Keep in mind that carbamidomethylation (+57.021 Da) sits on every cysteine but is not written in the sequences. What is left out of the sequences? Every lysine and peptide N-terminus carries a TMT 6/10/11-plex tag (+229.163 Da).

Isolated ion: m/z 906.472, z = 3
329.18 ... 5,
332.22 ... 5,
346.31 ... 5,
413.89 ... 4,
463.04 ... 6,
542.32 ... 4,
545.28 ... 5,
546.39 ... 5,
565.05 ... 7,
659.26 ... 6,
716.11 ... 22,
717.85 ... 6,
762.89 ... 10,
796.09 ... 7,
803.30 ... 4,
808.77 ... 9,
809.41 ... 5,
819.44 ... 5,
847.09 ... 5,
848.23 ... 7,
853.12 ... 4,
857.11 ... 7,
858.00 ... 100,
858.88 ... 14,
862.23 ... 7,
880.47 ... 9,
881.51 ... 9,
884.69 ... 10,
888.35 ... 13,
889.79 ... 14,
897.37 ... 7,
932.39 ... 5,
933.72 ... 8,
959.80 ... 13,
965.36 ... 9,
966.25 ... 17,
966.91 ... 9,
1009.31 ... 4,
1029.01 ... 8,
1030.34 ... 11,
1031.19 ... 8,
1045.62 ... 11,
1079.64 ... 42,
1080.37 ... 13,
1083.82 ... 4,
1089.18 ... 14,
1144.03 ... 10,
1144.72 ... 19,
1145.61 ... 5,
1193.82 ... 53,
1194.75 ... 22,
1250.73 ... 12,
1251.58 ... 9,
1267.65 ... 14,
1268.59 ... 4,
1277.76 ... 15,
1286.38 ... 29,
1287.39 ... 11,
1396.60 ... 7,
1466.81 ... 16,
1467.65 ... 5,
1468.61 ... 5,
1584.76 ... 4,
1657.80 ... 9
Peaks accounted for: y3 at 332.22, b8(2+) at 716.11, b10(2+) at 808.77, b11(2+) at 858.00, b13(2+) at 966.25, b14(2+) at 1030.34, b15(2+) at 1079.64, b16(2+) at 1144.03, b17(2+) at 1193.82, b18(2+) at 1250.73, b19(2+) at 1286.38
Likeliest peptide: QKQEEESLGQVTDQVEVNAQ
ID confidence: 99%
Modified residues: only the fixed ones
Formula: C108[13C]8H191N29[15N]2O43
Calculated mass: 2716.3921 Da
Matched intensity: 41%
Bonds covered: 10 of 19
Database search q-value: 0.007
Protein match: Caldesmon (CALD1, Q05682)
Position in protein: 52-71
Protein's organism: Homo sapiens
Observed mass: 2716.394 Da
Cleavage: one end was not made by the enzyme

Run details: The sample was obtained from Homo sapiens. Protein digestion was performed with trypsin. Which instrument and fragmentation? Orbitrap Fusion ETD and CID. Fragments were measured at unit resolution, so match them within 0.5 m/z.